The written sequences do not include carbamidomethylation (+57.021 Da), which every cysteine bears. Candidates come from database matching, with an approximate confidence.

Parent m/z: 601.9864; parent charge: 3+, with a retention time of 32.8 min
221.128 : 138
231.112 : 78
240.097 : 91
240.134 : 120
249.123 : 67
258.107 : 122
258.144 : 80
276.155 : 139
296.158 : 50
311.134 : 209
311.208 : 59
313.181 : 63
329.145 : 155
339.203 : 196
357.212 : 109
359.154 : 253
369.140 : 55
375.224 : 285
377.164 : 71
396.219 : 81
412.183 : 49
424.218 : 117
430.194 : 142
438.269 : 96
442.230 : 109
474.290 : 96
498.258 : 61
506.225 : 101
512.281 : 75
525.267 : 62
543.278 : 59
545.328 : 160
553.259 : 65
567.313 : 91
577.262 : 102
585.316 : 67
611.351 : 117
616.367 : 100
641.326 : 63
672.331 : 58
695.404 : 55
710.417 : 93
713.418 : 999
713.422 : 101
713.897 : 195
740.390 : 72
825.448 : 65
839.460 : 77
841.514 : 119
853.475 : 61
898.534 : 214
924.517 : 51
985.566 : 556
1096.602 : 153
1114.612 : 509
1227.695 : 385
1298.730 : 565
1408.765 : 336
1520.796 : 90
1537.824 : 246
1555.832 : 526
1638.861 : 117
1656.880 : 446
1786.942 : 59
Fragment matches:
a2 221.128
b2-H2O 231.112
int(EQ-H2O) 240.097
int(PAA) 240.134
b2 249.123
int(EQ) 258.107
y2-H2O 258.144
y2 276.155
int(EQA-H2O) 311.134
int(EQA) 329.145
int(PAAV) 339.203
y7 2+ 357.212
int(TEQ) 359.154
y3 375.224
int(TEQA) 430.194
int(PAAVV) 438.269
int(EQAL) 442.230
y4 474.290
b4 506.225
y5 545.328
int(PAAVVE) 567.313
b5 577.262
y6 616.367
b6-H2O 672.331
y7-H2O 695.404
y7 713.418
y14 2+ 713.897
y8 841.514
y9 898.534
y10 985.566
y11-H2O 1096.602
y11 1114.612
y12 1227.695
y13 1298.730
y15-H2O 1537.824
y15 1555.832
y16-H2O 1638.861
y16 1656.880
Call: FTEQALESGKPAAVVEK
Estimated confidence: very strong, 99%
Mods: none; Molecular formula: C80H130N20O27; Monoisotopic mass: 1802.9414 Da; Precursor mass error: -2.2 ppm; Cleavages seen: 15 of 16; From protein: Elongation factor Ts (tsf, B8GWS2); Position in protein: 221-237; Taxon: Caulobacter vibrioides; Peptide ends: one end was not made by the enzyme; Residues the ladder does not order: E16-K17

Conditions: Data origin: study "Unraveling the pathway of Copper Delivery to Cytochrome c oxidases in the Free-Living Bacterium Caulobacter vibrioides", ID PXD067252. Biological source: Caulobacter vibrioides NA1000. Cleavage enzyme: trypsin. The instrument used was timsTOF Pro.